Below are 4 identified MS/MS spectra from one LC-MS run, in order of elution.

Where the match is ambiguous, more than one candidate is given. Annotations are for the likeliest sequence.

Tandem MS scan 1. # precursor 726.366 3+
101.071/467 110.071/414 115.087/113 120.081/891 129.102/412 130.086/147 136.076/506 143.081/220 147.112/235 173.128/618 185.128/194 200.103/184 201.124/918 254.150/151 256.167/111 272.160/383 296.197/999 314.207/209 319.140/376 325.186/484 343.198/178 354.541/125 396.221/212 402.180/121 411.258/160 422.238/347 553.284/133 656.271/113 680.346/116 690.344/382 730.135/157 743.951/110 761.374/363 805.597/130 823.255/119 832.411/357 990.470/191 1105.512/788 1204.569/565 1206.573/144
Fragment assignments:
mz,ion
101.071,Imm-Q
110.071,Imm-H
115.087,internal-AA-CO
120.081,Imm-F
129.102,y1-H2O
130.086,y1-NH3
143.081,internal-AA
147.112,y1
173.128,a2
185.128,internal-LA
200.103,internal-AQ
201.124,b2
254.150,internal-SLA-H2O
256.167,internal-LAA
272.160,internal-SLA
296.197,b3-H2O
314.207,b3
319.140,internal-NGF
343.198,internal-SLAA
422.238,y4
553.284,y5
690.344,y6
761.374,y7
832.411,y8
990.470,y10
1105.512,y11
1204.569,y12
Proposed peptide: LSLAAAQNGFVDSAAAHMGAFK (prob. 99%)
PTMs: none | Theoretical neutral mass: 2176.0735 Da | Explained intensity: 81% | Organism: Homo sapiens

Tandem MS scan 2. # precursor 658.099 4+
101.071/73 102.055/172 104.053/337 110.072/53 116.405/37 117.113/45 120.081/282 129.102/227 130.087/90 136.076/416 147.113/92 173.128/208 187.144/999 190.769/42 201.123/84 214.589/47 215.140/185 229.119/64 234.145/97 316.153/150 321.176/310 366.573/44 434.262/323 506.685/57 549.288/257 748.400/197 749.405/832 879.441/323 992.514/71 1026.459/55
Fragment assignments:
mz,ion
102.055,Imm-E
104.053,Imm-M
129.102,y1-H2O
130.087,y1-NH3
136.076,Imm-Y
147.113,y1
173.128,internal-SL-CO
187.144,a2
201.123,internal-SL
215.140,b2
229.119,internal-LD
234.145,y2
316.153,internal-SLD
321.176,y3
434.262,y4
549.288,y5
748.400,b6
749.405,y7
879.441,b7
Proposed peptide: TLYRDVMLENYRNLVSLDISSK (prob. 90%)
PTMs: none | Theoretical neutral mass: 2628.3581 Da | Explained intensity: 87%

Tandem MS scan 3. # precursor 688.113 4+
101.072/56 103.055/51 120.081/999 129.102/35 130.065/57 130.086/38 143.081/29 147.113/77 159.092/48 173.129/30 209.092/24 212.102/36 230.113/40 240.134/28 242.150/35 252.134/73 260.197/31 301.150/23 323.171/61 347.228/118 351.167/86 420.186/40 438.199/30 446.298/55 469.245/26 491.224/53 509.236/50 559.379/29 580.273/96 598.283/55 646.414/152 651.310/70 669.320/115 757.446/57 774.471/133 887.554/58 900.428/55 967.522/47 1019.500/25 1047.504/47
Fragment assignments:
mz,ion
101.072,Imm-Q
120.081,Imm-F
129.102,y1-H2O
130.086,y1-NH3
143.081,internal-AA
147.113,y1
159.092,Imm-W
209.092,b2-H2O
212.102,internal-AAS-H2O
230.113,internal-AAS
240.134,internal-PAA
242.150,internal-LQ
260.197,y2
301.150,internal-AASA
347.228,y3
351.167,b4-H2O
438.199,b5-H2O
446.298,y4
509.236,b6-H2O
559.379,y5
580.273,b7-H2O
598.283,b7
646.414,y6
651.310,b8-H2O
669.320,b8
757.446,y7-NH3
774.471,y7
887.554,y8
967.522,y17^2
Proposed peptide: EPAASAAAFPSQRTSWGFLQSLVSIK (prob. 90%)
PTMs: none | Theoretical neutral mass: 2748.4235 Da | Explained intensity: 84% | Organism: Homo sapiens

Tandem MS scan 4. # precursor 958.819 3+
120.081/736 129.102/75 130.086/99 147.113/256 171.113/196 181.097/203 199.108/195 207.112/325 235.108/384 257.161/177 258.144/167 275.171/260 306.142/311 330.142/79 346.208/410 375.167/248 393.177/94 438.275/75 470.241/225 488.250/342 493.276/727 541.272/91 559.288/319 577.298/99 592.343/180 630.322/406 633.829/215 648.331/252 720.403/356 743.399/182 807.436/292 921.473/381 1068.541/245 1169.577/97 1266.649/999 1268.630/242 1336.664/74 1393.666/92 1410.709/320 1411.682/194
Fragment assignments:
mz,ion
120.081,Imm-F
129.102,y1-H2O
130.086,y1-NH3
147.113,y1
171.113,internal-GL
181.097,internal-PT-H2O
199.108,internal-PT
207.112,a2
235.108,b2
257.161,y2-H2O
258.144,y2-NH3
275.171,y2
306.142,b3
330.142,internal-SNGA
346.208,y3
375.167,b4-H2O
393.177,b4
488.250,b5-H2O
493.276,y4
559.288,b6-H2O
577.298,b6
592.343,y5
630.322,b7-H2O
633.829,y12^2
648.331,b7
720.403,y7
743.399,b8-H2O
807.436,y8
921.473,y9
1068.541,y10
1169.577,y11
1266.649,y12
1336.664,y13-NH3
1393.666,y14-NH3
1410.709,y14
Proposed peptide: SFASLAALSNGAFGGLGSPTFNSGAVFAQK (prob. 99%)
PTMs: none | Theoretical neutral mass: 2873.4348 Da | Explained intensity: 92% | Organism: Homo sapiens

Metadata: Taxonomy: Homo sapiens. The study develops a proteomic method to map SUMO2 modification sites on a proteome-wide scale. Human cells expressing 6His-tagged SUMO2 with a T90K mutation were used; SUMO2-conjugated proteins were purified and digested, and diGly-lysine remnant peptides were immunoprecipitated and analysed by LC-MS/MS, with heat shock among the conditions. The sample: material: cells; method: Q Exactive LC-MS/MS. Tandem mass spectra were obtained by HCD.